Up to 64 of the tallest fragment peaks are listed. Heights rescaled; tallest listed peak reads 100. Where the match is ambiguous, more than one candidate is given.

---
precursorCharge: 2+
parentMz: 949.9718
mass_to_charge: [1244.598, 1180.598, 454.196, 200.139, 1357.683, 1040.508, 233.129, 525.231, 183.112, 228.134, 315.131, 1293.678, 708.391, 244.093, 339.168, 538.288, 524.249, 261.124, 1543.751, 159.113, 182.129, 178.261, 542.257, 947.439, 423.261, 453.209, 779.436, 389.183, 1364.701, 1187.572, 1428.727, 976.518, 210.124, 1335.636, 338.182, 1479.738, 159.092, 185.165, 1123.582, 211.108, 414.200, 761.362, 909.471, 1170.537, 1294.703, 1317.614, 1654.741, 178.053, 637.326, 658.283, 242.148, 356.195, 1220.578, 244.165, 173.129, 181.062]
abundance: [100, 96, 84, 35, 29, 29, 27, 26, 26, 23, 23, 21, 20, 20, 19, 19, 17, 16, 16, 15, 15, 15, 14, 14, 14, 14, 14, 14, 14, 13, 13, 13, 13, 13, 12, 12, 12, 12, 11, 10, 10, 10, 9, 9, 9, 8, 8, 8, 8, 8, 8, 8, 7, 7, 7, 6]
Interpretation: QVQDAIGFNM(ox)AGLDYLK [0.99]
Elemental formula: C84H131N21O27S | Monoisotopic mass: 1897.9244 Da | Mass error: +2.4 ppm | Matched intensity: 72% | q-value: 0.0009 | From protein: WD repeat-containing protein 3 (Wdr3, Q8BHB4) | Residues: 889-905 | Species: Mus musculus | Order taken from the database: Q1-V2, N9-M10, G12-L13, Y15-K17
Peak assignments: 423.261 y3, 538.288 y4, 708.391 y6, 779.436 y7, 1040.508 y9, 1187.572 y10, 1244.598 y11, 1357.683 y12, 1428.727 y13, 1543.751 y14, 228.134 b2, 356.195 b3, 542.257 b5, 1123.582 y10-CH4SO, 1180.598 y11-CH4SO, 1293.678 y12-CH4SO, 210.124 b2-H2O, 211.108 b2-NH3, 338.182 b3-H2O, 339.168 b3-NH3, 453.209 b4-H2O, 454.196 b4-NH3, 524.249 b5-H2O, 525.231 b5-NH3, 637.326 b6-H2O, 200.139 a2, 242.148 internal AIG, 244.093 internal QD, 315.131 internal QDA, 389.183 internal M(ox)AGL, 414.200 internal VQDA

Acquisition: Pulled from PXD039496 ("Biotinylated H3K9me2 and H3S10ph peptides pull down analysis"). The sample was sourced from Mus musculus. Sample details: strain: EGFP-SSC cell line; material: spermatogonial stem cell lysate; treatment: H3S10ph peptide bait; time: 48 h differentiation co-culture; extract: biotin-streptavidin peptide pull-down, on-bead digest. Enzyme used for proteolysis: trypsin. Tandem mass spectra were obtained on Orbitrap Fusion Lumos. Multiply charged fragments may be listed at their singly charged m/z, since the data were charge-deconvoluted.